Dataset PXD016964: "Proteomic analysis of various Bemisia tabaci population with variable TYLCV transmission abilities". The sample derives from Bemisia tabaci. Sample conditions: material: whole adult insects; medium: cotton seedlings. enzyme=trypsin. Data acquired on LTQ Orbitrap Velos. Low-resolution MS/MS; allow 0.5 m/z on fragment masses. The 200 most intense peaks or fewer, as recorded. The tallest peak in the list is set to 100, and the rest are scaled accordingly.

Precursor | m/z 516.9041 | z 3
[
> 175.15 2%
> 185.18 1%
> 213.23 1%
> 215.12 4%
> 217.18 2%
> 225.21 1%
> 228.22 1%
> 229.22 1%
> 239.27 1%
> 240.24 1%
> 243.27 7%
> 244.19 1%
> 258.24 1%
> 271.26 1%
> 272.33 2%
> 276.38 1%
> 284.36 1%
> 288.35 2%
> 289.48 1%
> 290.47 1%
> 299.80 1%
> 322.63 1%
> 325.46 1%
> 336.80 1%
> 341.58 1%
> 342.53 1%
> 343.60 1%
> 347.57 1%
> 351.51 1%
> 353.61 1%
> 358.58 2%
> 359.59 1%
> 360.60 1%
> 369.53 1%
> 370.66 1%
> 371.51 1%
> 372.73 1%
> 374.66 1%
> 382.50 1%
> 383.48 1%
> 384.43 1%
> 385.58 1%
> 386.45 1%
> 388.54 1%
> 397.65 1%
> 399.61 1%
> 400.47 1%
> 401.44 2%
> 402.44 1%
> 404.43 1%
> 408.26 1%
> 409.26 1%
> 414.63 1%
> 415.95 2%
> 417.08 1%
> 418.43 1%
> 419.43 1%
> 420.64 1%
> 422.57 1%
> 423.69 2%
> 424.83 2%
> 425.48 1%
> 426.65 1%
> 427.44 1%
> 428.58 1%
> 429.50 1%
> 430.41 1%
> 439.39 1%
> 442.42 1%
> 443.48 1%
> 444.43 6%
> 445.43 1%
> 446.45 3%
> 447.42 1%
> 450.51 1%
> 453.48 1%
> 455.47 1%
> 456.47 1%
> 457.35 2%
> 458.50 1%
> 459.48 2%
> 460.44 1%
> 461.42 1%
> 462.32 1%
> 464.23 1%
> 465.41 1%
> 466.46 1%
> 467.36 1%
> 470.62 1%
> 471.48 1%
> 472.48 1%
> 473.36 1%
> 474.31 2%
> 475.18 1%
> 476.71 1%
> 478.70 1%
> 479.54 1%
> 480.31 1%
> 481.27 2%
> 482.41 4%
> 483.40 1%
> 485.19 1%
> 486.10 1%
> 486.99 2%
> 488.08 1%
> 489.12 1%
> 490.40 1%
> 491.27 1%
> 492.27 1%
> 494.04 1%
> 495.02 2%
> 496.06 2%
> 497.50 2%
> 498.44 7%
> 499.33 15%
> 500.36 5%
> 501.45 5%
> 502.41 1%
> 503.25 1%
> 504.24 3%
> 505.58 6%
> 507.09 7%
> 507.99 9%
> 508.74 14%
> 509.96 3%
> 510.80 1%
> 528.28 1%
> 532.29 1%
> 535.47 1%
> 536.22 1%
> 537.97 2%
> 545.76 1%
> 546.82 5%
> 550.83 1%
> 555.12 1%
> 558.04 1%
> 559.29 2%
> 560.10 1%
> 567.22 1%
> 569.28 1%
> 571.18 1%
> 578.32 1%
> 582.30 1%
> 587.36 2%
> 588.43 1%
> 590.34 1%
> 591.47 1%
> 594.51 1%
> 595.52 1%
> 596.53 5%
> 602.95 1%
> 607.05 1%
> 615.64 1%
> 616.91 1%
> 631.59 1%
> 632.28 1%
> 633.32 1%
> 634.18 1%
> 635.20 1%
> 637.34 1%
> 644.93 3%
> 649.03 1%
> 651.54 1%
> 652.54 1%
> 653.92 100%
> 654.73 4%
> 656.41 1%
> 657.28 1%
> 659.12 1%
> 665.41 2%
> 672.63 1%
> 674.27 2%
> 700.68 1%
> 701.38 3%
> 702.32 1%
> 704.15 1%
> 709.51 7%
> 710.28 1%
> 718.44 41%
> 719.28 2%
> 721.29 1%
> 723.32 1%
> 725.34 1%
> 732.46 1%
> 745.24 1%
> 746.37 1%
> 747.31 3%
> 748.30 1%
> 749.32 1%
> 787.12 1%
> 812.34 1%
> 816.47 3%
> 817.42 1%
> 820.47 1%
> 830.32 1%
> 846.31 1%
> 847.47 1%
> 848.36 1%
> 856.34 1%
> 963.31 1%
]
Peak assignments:
mz,ion
424.83,y7^2
482.41,y8^2
546.82,y9^2
596.53,y10^2
653.92,y11^2
718.44,y12^2
243.27,b2
457.35,b4
215.12,a2
458.50,b4 isotope
Ranked matches:
  IEDVEDEEEGKEK - very high, 99%
Chemical formula: C63H101N15O30; Calculated monoisotopic mass: 1547.6839 Da; Error: +4.3 ppm; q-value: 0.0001; Neutral mass: 1547.690 Da